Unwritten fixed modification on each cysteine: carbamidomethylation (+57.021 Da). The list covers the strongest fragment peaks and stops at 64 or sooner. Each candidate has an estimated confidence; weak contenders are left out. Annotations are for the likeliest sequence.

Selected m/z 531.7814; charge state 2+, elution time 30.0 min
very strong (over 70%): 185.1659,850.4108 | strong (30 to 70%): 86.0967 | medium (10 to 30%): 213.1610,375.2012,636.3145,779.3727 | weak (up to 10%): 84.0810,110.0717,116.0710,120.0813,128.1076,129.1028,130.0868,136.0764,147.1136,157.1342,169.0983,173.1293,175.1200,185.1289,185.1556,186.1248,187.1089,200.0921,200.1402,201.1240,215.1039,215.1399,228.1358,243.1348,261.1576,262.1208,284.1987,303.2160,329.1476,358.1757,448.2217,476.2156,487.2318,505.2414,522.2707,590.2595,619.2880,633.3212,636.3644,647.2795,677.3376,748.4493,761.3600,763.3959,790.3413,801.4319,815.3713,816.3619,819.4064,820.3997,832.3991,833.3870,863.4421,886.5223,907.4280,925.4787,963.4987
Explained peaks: 147.1136 -> y_1 +K | 261.1576 -> y_3 +GG | 375.2012 -> y_4 +N | 522.2707 -> y_5 +F | 636.3145 -> y_6 +N | 779.3727 -> y_7 +E[Methyl] | 850.4108 -> y_8 +A | 963.4987 -> y_9 +I | 213.1610 -> b_2 +VI | 284.1987 -> b_3 +A | 129.1028 -> y_1-H2O | 130.0868 -> y_1-NH3 | 186.1248 -> y_2-H2O | 187.1089 -> y_2-NH3 | 358.1757 -> y_4-NH3 | 505.2414 -> y_5-NH3 | 619.2880 -> y_6-NH3 | 761.3600 -> y_7-H2O | 832.3991 -> y_8-H2O | 833.3870 -> y_8-NH3 | 185.1659 -> a_2 | 157.1342 -> internal IA-CO | 185.1289 -> internal IA | 215.1039 -> internal AE[Methyl] | 262.1208 -> internal NF | 329.1476 -> internal AE[Methyl]N | 476.2156 -> internal AE[Methyl]NF | 84.0810 -> immonium K-NH3 | 86.0967 -> immonium L/I | 120.0813 -> immonium F
Top hit: VIAE[Methyl]NFNGGK - 0.90
Modifications: methylation on E4; Formula: C47H75N13O15; Backbone bonds with an ion: 8 of 9; Precursor neutral mass: 1061.548 Da

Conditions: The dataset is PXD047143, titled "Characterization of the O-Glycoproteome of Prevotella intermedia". The specimen is from Prevotella intermedia ATCC 25611 = DSM 20706. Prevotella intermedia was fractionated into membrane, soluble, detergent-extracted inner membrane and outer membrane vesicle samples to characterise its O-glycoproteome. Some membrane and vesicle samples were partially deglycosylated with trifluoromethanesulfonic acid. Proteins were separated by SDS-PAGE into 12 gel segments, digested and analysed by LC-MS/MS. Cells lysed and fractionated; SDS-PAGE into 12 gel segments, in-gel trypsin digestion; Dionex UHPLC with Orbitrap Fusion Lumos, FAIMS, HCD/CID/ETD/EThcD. The sample: strain: ATCC 25611. The proteins underwent trypsin digestion. Spectra from Orbitrap Fusion Lumos.